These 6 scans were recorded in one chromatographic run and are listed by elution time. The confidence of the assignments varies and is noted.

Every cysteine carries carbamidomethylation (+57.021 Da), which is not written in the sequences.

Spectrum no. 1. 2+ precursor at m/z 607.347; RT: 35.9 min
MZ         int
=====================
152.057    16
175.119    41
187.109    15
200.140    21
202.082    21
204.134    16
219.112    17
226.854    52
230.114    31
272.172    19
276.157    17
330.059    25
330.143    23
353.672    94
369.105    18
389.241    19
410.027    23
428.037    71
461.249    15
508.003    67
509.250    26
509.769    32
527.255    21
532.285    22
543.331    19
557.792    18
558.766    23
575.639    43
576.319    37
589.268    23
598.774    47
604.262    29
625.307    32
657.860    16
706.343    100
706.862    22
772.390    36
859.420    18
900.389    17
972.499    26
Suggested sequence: KLLSPEVANDK (prob. 90%)
Matched peaks: 772.390 -> y7 | 859.420 -> y8 | 972.499 -> y9

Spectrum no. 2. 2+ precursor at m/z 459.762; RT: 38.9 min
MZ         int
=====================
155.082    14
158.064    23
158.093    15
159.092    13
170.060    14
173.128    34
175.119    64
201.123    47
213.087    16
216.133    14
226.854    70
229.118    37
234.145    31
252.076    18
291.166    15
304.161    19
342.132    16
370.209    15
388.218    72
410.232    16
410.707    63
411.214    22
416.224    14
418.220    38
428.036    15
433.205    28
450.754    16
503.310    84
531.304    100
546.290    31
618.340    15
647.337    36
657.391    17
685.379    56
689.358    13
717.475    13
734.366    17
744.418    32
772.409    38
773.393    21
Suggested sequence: RFNIPGSK (prob. 99%)
Matched peaks: 234.145 -> y2 | 291.166 -> y3 | 388.218 -> y4 | 418.220 -> b3 | 531.304 -> b4 | 685.379 -> b6 | 772.409 -> b7 | 216.133 -> y2-18 | 370.209 -> y4-18 | 503.310 -> a4 | 744.418 -> a7 | 450.754 -> p-18(2+)

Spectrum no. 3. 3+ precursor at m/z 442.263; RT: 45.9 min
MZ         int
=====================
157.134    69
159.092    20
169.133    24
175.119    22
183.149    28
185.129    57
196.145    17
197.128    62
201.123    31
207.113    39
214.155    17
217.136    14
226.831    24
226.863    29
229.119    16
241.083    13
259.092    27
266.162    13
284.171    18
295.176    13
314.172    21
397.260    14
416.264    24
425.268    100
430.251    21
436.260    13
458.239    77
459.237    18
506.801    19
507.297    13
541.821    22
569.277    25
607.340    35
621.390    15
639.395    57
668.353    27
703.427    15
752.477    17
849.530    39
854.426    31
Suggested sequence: QLAYPINKLHK (prob. 99%)
Matched peaks: 284.171 -> y2 | 397.260 -> y3 | 639.395 -> y5 | 752.477 -> y6 | 849.530 -> y7 | 425.268 -> y7(2+) | 506.801 -> y8(2+) | 266.162 -> y2-18 | 295.176 -> b3-18 | 458.239 -> b4-18 | 214.155 -> a2 | 436.260 -> p-18(3+) | 703.427 -> int(PINKLH)

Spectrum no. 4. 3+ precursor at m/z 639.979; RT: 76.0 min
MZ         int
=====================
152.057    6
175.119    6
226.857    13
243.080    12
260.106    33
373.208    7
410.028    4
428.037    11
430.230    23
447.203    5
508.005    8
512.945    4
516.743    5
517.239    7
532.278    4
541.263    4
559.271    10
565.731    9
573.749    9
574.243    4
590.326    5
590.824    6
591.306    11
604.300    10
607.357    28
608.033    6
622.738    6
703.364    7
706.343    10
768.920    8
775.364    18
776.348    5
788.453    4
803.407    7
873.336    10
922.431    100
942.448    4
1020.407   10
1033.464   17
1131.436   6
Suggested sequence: GYNHNSIGVCLVGGIDDK (prob. 60%)
Matched peaks: 604.300 -> y6 | 703.364 -> y7 | 942.448 -> b9 | 922.431 -> y17-17(2+)

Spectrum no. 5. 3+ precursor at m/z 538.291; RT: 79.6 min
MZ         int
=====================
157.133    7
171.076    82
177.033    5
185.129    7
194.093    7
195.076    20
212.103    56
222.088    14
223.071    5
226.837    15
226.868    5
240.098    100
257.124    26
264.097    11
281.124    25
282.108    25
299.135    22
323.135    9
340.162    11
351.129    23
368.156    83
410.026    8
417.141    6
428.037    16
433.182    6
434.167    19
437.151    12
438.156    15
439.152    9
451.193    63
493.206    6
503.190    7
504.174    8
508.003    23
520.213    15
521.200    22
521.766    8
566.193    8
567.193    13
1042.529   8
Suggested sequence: LAATITPQHLMFNR (prob. 60%)
Matched peaks: 1042.529 -> y8 | 521.766 -> y8(2+) | 185.129 -> b2 | 157.133 -> a2

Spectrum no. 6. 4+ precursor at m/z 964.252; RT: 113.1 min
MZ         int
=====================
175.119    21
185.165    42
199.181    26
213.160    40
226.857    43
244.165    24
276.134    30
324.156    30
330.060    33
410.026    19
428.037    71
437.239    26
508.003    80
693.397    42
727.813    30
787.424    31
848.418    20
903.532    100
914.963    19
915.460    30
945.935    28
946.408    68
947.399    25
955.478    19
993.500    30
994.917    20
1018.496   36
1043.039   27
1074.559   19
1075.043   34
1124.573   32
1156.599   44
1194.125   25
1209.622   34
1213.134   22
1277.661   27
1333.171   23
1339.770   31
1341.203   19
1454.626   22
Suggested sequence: LVFQEGVSAEIQQINIVGNHAFTTDELISHFQLR (prob. 90%)
Matched peaks: 175.119 -> y1 | 787.424 -> y6 | 993.500 -> y17(2+) | 1043.039 -> y18(2+) | 1156.599 -> y20(2+) | 1213.134 -> y21(2+) | 1341.203 -> y23(2+) | 213.160 -> b2 | 1124.573 -> b21(2+) | 185.165 -> a2

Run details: Species of origin: Escherichia coli. The study asks how the T7 phage kinase (T7K, gene 0.7) counteracts bacterial defences, using phosphoproteomics of E. coli infected with wild-type T7 and kinase mutants, other phages, or carrying defence systems. The design includes uninfected controls, kinase knockout and catalytic-dead T7 mutants, time courses, and three biological replicates per infection state. The digesting enzyme was trypsin. Tandem mass spectra were obtained by HCD.